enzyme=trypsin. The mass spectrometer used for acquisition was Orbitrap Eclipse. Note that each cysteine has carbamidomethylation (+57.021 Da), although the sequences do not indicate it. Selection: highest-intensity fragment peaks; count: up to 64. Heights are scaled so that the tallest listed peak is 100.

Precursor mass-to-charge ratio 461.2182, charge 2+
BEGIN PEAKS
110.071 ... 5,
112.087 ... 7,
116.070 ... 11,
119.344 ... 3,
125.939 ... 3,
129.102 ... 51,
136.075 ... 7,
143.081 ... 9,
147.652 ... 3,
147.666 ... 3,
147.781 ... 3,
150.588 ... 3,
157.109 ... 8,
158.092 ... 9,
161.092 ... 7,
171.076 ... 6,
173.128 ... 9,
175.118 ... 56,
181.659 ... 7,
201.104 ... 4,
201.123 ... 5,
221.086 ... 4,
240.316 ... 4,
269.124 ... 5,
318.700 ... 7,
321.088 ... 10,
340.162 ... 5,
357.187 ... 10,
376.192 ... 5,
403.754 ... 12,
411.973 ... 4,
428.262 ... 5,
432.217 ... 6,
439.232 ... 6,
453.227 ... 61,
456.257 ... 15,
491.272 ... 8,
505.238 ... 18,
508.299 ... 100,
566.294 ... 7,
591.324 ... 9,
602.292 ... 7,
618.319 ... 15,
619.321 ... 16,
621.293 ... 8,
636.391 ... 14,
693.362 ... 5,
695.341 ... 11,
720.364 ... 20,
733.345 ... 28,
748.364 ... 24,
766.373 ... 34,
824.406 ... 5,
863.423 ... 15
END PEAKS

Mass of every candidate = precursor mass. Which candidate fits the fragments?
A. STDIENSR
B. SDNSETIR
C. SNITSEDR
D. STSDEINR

Pick A, STDIENSR.

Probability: 99%
What each peak is: 175.12 y1; 733.35 y6; 505.24 y4; 618.32 y5; 158.09 y1-NH3; 157.11 y1-H2O; 112.09 immonium R-NH3; 161.09 a2; 171.08 b2-H2O; 376.19 y3
Further peaks fit a co-eluting peptide: RAEVYER (2+), giving 357.19 b3; 456.26 b4; 566.29 y4; 619.32 b5; 748.36 b6; 766.37 y6